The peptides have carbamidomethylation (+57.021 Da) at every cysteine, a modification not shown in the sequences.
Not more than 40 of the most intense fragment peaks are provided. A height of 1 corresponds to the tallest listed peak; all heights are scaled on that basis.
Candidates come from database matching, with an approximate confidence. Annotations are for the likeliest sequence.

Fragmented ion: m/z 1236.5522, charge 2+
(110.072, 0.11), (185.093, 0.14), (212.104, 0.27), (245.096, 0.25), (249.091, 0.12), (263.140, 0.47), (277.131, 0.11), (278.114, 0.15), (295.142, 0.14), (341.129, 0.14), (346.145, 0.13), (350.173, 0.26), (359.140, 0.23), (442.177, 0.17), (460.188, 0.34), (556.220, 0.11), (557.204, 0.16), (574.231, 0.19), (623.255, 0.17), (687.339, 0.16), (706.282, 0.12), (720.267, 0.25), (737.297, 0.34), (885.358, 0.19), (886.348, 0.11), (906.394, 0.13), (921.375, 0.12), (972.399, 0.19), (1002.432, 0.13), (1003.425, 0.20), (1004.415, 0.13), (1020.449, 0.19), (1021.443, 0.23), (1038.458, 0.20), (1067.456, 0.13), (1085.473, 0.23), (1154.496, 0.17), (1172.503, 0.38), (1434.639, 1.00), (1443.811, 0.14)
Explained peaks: y2+ = 263.140 | y3+ = 350.173 | y12+ = 1434.639 | b2+ = 212.104 | b3+ = 359.140 | b4+ = 460.188 | b5+ = 574.231 | b6+ = 737.297 | b9+ = 1038.458 | b3-CH4SO+ = 295.142 | b3-H2O+ = 341.129 | b4-H2O+ = 442.177 | b5-H2O+ = 556.220 | b5-NH3+ = 557.204 | b6-NH3+ = 720.267 | b8-H2O+ = 921.375 | b9-H2O+ = 1020.449 | SP internal = 185.093 | PM(ox) internal = 245.096 | M(ox)T internal = 249.091 | NY internal = 278.114 | PM(ox)T internal = 346.145 | PM(ox)TNY internal = 623.255 | immonium H = 110.072 | b9-H2O+ isotope = 1021.443
Match: NPM(ox)TNYTTVPQEFMDHSISPF
Reliability: very likely, 90%
Formula: C109H158N26O36S2; Theoretical neutral mass: 2471.0773 Da; Matched intensity: 70%; Source protein: Sulfotransferase 1A1 (SULT1A1, P50225); Protein positions: 235-255; Taxon: Homo sapiens; Precursor neutral mass: 2471.090 Da; Order not shown by the fragments: N1-P2, T7-V9, P10-I18, P20-F21

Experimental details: Organism: Homo sapiens. Recorded for this sample: method: Q Exactive, LC-MS/MS. How were the ions fragmented? By HCD.